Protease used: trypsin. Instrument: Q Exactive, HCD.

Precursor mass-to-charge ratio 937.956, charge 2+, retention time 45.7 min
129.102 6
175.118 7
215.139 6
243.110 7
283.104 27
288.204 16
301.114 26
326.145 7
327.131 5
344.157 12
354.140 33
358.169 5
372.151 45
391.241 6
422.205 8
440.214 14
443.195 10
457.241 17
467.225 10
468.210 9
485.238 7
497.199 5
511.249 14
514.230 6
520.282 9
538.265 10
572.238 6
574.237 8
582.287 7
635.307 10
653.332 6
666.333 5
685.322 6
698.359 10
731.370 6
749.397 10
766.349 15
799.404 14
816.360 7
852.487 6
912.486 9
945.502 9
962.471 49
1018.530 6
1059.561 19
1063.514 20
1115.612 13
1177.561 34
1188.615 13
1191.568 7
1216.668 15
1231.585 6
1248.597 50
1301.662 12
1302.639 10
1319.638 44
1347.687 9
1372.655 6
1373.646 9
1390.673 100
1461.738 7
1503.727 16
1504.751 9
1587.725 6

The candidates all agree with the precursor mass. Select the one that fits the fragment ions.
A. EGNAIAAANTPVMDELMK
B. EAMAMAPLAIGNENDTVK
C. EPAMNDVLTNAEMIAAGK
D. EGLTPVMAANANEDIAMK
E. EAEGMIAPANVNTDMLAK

A, EGNAIAAANTPVMDELMK. Count of matched b and y ions: 13 for A, 0 for B, 0 for C, 1 for D and 0 for E.

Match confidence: very high
Fragment assignments: 129.10 (y1-H2O), 243.11 (int GNA), 283.10 (b3-H2O), 301.11 (b3), 344.16 (a4), 354.14 (b4-H2O), 372.15 (b4), 391.24 (y3), 443.20 (int PVMD), 457.24 (a5), 467.23 (b5-H2O), 468.21 (b5-NH3), 485.24 (b5), 520.28 (y4), 538.27 (b6-H2O), 572.24 (int PVMDE), 635.31 (y5), 685.32 (int PVMDEL), 766.35 (y6), 962.47 (y8), 1063.51 (y9), 1177.56 (y10), 1231.59 (y11-NH3), 1248.60 (y11), 1319.64 (y12), 1372.66 (y13-H2O), 1373.65 (y13-NH3), 1390.67 (y13)